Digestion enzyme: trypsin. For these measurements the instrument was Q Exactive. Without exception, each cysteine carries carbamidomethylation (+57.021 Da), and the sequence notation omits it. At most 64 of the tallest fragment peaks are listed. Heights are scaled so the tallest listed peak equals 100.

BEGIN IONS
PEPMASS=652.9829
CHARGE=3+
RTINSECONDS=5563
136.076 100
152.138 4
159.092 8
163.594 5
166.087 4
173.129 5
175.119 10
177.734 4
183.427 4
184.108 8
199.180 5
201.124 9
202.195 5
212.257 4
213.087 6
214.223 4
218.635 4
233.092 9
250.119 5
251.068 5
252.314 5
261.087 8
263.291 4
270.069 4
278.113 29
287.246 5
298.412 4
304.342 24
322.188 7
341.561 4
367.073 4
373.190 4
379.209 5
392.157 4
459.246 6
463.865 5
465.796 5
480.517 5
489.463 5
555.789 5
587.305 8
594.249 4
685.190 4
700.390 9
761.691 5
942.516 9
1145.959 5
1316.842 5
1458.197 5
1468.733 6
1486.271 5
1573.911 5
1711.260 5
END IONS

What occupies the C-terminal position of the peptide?
Arginine, written R.

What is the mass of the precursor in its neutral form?
It is 1955.927 Da, since (m/z − 1.00728) × 3 gives that value.

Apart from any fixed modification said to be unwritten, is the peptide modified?
No, none.

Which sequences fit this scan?
YNNPPDWQEILQHFR [0.99]

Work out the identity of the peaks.
imm Y	136.076
imm W	159.092
y1	175.119
internal-PD	213.087
a2	250.119
b2-NH3	261.087
b2	278.113
y2	322.188
internal-LQH	379.209
b3	392.157
y3	459.246
y4	587.305
y5	700.390
y7	942.516
y11	1468.733

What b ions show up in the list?
b2 and b3.